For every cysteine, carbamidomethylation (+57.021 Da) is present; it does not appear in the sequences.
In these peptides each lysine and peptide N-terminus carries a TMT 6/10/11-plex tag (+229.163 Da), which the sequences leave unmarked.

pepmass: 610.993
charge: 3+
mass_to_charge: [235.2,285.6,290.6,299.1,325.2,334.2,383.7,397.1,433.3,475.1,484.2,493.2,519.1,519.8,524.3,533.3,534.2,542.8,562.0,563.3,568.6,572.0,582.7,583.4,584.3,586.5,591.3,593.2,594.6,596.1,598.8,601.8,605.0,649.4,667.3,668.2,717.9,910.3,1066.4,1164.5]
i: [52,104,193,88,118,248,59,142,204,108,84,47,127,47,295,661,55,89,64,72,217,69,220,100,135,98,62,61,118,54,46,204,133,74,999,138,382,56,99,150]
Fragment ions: 433.3: y2 +GK, 285.6: y3^2 +H, 667.3: y4 +P, 334.2: y4^2, 383.7: y5^2 +V, 596.1: y9^2, 717.9: y11^2 +PF, 397.1: b1 +S(+79.97), 533.3: b7^2, 1164.5: b8 +V, 649.4: y4-18, 910.3: b6-18, 484.2: b7-98^2, 524.3: b7-18^2, 1066.4: b8-98, 582.7: b8^2 or b9-98^2, 605.0: precursor-18^3, 668.2: y4 iso1
Putative peptide: S(+79.97)PFSLSHVPHGK [confident]
Mods: phosphorylation on S1; Chemical formula: C75[13C]8H130N19[15N]2O23P; Matched intensity: 65%; Bond coverage: 6 of 11; Measured neutral mass: 1829.957 Da; Residues the ladder does not order: P2-F3, S4-H7, G11-K12

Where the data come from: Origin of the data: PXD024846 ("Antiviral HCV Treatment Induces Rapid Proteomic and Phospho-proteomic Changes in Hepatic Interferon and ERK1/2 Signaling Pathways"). Material from Homo sapiens was analysed. Conditions of this sample: material: liver biopsy; clinical group: chronic hepatitis C virus infection; treatment: before and after direct-acting antiviral therapy mixed in TMT plex. Instrument | Orbitrap Fusion. Fragment masses are of low resolution, good to about 0.5 m/z.